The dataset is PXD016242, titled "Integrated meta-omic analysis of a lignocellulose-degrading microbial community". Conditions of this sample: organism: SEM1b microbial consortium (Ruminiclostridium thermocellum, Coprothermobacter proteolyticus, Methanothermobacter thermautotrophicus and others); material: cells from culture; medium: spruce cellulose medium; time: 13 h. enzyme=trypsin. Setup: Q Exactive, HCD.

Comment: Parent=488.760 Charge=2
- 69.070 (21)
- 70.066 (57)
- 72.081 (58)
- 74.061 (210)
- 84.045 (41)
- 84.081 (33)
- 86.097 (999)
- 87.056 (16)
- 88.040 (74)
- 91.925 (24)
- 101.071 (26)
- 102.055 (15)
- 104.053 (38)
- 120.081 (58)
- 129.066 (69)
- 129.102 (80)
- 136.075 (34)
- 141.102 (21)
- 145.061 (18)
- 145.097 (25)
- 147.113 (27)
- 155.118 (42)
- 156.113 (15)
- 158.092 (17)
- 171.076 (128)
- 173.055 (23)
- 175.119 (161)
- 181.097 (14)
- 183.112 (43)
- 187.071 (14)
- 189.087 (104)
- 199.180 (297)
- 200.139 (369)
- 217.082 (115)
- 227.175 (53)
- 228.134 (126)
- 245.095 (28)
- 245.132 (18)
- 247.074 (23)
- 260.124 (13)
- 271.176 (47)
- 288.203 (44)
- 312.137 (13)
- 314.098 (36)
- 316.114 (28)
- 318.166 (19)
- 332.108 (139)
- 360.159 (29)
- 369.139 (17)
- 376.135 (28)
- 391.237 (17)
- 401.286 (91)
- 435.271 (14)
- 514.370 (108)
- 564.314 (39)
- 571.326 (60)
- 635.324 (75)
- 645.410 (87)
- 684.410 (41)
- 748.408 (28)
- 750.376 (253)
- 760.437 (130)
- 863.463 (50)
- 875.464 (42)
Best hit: TDDMLIIR 99%
Explained intensity: 57%
Bond coverage: 7 of 7
Neutral mass: 975.505 Da
Stretches of unproven order: none
Assignments: a1 = 74.06, immonium L/I = 86.10, immonium D = 88.04, immonium M = 104.05, y1-NH3 = 158.09, y1 = 175.12, a2 = 189.09, int LI-CO = 199.18, b2 = 217.08, int LI = 227.18, int ML = 245.13, int DM = 247.07, y2-NH3 = 271.18, y2 = 288.20, b3-H2O = 314.10, b3 = 332.11, int DML = 360.16, y3 = 401.29, y4 = 514.37, y5 = 645.41, y6 = 760.44, y7 = 875.46